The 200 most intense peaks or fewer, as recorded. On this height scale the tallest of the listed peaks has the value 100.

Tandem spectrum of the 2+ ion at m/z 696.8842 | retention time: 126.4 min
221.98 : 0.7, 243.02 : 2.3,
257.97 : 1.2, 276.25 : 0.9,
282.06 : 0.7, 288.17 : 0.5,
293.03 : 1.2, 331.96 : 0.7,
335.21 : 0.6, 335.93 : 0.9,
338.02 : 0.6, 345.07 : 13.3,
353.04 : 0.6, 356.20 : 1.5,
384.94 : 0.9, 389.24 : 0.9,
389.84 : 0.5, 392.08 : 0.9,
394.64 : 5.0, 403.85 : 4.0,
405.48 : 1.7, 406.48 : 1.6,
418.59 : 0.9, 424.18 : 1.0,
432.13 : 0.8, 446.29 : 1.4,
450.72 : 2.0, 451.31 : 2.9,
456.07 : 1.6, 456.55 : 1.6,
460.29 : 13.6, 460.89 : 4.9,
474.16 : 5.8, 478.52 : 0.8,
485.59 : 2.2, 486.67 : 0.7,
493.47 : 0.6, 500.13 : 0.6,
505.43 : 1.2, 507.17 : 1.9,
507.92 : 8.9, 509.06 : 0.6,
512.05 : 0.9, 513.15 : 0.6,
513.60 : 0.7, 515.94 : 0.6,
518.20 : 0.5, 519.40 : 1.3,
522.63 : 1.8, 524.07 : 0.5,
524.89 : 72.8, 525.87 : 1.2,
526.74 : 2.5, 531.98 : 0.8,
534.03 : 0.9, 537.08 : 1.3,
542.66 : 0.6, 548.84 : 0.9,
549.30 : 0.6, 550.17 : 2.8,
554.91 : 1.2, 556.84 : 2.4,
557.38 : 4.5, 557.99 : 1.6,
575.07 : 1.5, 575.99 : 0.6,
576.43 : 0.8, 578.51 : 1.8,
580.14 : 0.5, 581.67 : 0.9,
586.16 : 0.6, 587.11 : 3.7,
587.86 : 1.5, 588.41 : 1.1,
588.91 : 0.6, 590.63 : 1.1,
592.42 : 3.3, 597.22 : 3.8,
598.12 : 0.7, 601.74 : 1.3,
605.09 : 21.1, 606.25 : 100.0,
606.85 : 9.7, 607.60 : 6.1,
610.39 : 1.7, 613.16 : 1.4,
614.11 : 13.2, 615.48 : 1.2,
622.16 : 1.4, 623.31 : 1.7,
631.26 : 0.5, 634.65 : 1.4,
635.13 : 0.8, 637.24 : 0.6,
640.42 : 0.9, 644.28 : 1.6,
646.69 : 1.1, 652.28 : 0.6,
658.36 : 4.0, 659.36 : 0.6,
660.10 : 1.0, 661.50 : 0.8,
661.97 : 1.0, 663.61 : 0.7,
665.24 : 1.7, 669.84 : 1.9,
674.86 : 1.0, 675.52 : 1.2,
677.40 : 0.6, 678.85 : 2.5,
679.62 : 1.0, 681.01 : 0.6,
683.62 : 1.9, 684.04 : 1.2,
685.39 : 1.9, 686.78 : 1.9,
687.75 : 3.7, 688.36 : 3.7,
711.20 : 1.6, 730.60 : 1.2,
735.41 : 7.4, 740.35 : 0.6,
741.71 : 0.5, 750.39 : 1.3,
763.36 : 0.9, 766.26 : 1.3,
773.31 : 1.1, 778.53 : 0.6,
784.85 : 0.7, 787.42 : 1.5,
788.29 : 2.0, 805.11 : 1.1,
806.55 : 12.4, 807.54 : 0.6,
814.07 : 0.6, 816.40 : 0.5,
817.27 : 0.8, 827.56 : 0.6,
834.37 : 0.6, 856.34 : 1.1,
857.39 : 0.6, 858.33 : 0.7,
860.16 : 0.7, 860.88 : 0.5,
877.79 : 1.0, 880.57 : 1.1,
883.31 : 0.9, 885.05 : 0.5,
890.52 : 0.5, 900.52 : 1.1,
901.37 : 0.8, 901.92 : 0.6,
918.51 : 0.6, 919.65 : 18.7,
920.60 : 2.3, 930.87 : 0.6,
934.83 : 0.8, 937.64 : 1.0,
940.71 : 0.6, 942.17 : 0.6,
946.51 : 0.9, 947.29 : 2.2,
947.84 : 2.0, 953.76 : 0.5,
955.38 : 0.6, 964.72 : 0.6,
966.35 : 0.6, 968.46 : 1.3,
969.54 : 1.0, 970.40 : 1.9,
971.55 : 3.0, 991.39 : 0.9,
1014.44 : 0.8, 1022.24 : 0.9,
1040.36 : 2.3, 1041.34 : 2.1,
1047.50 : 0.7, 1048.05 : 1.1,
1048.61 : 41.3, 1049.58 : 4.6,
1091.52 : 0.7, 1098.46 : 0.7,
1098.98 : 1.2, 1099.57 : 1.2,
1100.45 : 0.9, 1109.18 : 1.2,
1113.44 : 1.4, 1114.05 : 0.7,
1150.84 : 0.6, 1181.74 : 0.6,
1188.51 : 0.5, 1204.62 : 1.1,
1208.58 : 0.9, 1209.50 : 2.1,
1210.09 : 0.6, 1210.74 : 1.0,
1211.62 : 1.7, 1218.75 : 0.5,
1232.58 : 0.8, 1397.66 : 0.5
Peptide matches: {"[TMTpro]-SLTSIIEYY": 0.99}
Modified residues: a TMTpro tag on the N-terminus; Molecular formula: C59[13C]7H102N10[15N]2O20; Error: +2.1 ppm; Share of listed intensity explained: 35%; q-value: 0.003; Observed mass: 1391.754 Da; Termini: one end was not made by the enzyme; Order not shown by the fragments: S1-T3, S4-I5
Marked peaks: 606.25 = b3, 1048.61 = b7, 919.65 = b6, 345.07 = y2, 806.55 = b5, 474.16 = y3, 1049.58 = b7 iso1, 587.11 = y4, 920.60 = b6 iso1, 807.54 = b5 iso1

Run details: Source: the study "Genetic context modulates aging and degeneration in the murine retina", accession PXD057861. In terms of species, the sample is from Mus musculus. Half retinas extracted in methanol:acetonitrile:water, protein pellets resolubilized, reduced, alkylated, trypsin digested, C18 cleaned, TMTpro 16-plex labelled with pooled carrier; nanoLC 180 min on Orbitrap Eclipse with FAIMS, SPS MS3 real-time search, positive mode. Sample details: material: retina; mixed conditions: nine mouse strains at 4, 12 and 18 months, both sexes, plus pooled carrier channel. The protease used was trypsin. The instrument was Orbitrap Eclipse, and the fragmentation method was CID. MS2 resolution: low (0.5 m/z tolerance).